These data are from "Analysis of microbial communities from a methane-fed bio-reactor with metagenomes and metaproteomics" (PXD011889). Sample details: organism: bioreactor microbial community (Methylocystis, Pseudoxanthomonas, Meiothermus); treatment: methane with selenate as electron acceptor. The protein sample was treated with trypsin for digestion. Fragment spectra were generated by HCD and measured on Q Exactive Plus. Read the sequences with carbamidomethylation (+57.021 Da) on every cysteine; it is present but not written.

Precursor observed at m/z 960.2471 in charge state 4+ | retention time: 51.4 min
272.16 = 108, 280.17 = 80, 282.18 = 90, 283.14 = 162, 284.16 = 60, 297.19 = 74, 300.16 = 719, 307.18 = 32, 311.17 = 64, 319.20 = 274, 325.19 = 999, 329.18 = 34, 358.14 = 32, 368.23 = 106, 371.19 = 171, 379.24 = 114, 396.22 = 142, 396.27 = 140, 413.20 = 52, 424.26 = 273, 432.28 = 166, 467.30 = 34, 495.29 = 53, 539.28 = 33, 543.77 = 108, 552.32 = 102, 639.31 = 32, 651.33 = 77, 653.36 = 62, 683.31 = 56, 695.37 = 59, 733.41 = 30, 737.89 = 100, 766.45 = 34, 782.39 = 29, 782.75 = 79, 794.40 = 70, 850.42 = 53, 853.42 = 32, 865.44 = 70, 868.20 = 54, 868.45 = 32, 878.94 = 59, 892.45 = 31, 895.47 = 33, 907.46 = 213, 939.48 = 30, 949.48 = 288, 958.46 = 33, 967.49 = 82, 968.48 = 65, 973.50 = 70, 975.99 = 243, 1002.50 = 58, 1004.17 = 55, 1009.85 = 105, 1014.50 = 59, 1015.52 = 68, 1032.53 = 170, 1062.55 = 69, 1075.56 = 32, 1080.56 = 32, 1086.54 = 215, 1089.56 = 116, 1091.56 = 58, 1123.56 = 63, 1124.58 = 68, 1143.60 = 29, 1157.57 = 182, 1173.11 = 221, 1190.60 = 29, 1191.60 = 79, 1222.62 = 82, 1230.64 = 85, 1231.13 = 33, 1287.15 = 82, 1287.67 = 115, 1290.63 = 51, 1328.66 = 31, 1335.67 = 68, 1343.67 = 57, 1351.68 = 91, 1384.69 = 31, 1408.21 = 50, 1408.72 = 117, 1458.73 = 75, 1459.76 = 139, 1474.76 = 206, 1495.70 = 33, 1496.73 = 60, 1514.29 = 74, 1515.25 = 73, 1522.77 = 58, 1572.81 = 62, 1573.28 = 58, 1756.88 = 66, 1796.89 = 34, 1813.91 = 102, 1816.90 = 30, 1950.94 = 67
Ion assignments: 319.20 y(3) +ATK | 432.28 y(4) +I | 892.45 y(8) | 949.48 y(9) +G | 1086.54 y(10) +H | 543.77 y(10)++ | 1157.57 y(11) +A | 1384.69 y(13) +NI | 850.42 y(16)++ +PFA | 1756.88 y(17) +G | 878.94 y(17)++ | 1813.91 y(18) +G | 907.46 y(18)++ | 1950.94 y(19) +H | 975.99 y(19)++ | 1032.53 y(20)++ +I | 1124.58 y(22)++ +AI | 1173.11 y(23)++ +P | 1287.15 y(25)++ +NN | 1351.68 y(26)++ +E | 1408.21 y(27)++ +L | 1458.73 y(28)++ +T | 1522.77 y(29)++ +Q | 1015.52 y(29)+++ | 300.16 b(3) +DAI | 371.19 b(4) +A | 695.37 b(7) +PNL | 1796.89 y(18)-NH3 | 967.49 y(19)-NH3++ | 1080.56 y(21)-NH3++ | 1514.29 y(29)-NH3++ | 1572.81 b(15)-H2O | 272.16 a(3) | 282.18 IAP internal | 283.14 APN internal | 311.17 VQT-H2O internal | 325.19 PNL internal | 329.18 VQT internal | 358.14 ENN internal | 424.26 PNLV internal | 653.36 PNLVQT internal | 1408.72 y(27)++ M+1
Best hit: DAIAPNLVQTLENNPAIIHGGPFANIAHGCNSVIATK
Match probability: 0.99
Elemental formula: C168H269N49O52S; Monoisotopic mass: 3836.9632 Da; Mass error: -1.0 ppm; Share of listed intensity explained: 62%; Bonds covered: 22 of 36; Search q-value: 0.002; Precursor neutral mass: 3836.959 Da